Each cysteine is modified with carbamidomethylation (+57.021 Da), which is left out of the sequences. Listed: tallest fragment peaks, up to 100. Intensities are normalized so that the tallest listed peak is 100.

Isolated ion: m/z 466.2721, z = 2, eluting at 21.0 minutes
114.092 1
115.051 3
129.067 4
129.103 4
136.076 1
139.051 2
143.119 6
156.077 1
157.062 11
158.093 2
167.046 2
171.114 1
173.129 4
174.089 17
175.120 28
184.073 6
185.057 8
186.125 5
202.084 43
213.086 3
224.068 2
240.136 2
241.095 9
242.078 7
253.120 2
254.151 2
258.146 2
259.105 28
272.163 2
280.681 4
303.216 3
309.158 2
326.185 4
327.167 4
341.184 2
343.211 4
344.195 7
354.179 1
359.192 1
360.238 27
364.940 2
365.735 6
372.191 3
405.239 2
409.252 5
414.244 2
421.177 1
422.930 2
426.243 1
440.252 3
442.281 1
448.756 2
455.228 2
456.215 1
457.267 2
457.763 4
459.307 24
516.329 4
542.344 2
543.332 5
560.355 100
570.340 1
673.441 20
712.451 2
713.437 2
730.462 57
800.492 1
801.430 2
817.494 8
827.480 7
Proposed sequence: NSGITVGKR [secure]
Modified residues: none | Formula: C38H70N14O13 | Error: +5.3 ppm | Bond coverage: 8 of 8 | Protein: tRNA wybutosine-synthesizing protein 3 homolog (TYW3, Q6IPR3) | Protein positions: 129-137
Peaks accounted for: int. GI-28 (143.119), y1-17 (158.093), int. GI (171.114), a2 (174.089), y1 (175.120), b2-18 (184.073), b2-17 (185.057), int. GK (186.125), b2 (202.084), int. SGI-18 (240.136), b3-18 (241.095), b3-17 (242.078), int. GIT-18 (254.151), int. SGI (258.146), b3 (259.105), int. GIT (272.163), y5(2+) (280.681), y2 (303.216), y3-17 (343.211), a4 (344.195), b4-18 (354.179), int. SGIT (359.192), y3 (360.238), y7(2+) (365.735), b4 (372.191), y8(2+) (409.252), y4-17 (442.281), b5-18 (455.228), b5-17 (456.215), precursor-18(2+) (457.267), precursor-17(2+) (457.763), y4 (459.307), y5-18 (542.344), y5-17 (543.332), y5 (560.355), y6 (673.441), y7-18 (712.451), y7-17 (713.437), y7 (730.462), y8 (817.494)

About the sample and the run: The sample derives from Homo sapiens. The digesting enzyme was trypsin. Fragmented using HCD.